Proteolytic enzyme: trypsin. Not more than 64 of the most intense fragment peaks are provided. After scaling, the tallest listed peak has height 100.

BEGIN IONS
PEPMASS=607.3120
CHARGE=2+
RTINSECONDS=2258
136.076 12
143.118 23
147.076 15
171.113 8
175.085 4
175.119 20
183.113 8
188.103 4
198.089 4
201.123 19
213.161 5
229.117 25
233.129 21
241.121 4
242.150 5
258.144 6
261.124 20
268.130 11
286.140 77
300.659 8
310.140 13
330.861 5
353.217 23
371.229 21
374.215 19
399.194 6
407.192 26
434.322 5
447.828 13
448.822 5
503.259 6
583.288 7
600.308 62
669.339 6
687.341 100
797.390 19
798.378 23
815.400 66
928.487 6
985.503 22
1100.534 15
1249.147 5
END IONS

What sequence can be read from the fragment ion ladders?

With m/z 607.3120 and charge 2+, the precursor has a neutral mass of 1212.609 Da.

y ladder (C-terminus first), start = water + proton (19.018):
y1 175.119: +156.101 = R
y3 374.215: +199.096 = perhaps A + Q (order unknown)
y4 503.259: +129.044 = E
y5 600.308: +97.049 = P
y6 687.341: +87.033 = S
y7 815.400: +128.059 = Q
y8 928.487: +113.087 = L/I
y9 985.503: +57.016 = G
y10 1100.534: +115.031 = D
Taking the last y ion from MH+ leaves 113.08 = L/I

Reading the b ions from the N-terminus, with a proton (1.007) as the start:
b2 229.117: +228.110 = perhaps D + L/I, or E + V, or M + P (order unknown)
b3 286.140: +57.023 = G

Sequence with mass gaps: LDGLQSPE(199.096 Da)R. Leu and Ile weigh the same, so both are written L.

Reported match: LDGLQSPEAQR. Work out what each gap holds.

- AQ: calculated 199.096, observed 199.096
Whole peptide: calculated 1212.610 Da, measured 1212.609.

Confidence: 0.99
Fragment annotation: 143.118: internal GL-CO, 171.113: internal GL, 175.119: y1, 201.123: a2, 229.117: b2, 242.150: internal LQ, 258.144: a3, 268.130: b3-H2O, 286.140: b3, 300.659: y5++, 374.215: y3, 399.194: y7-H2O++, 503.259: y4, 583.288: y5-NH3, 600.308: y5, 669.339: y6-H2O, 687.341: y6, 797.390: y7-H2O, 798.378: y7-NH3, 815.400: y7, 928.487: y8, 985.503: y9, 1100.534: y10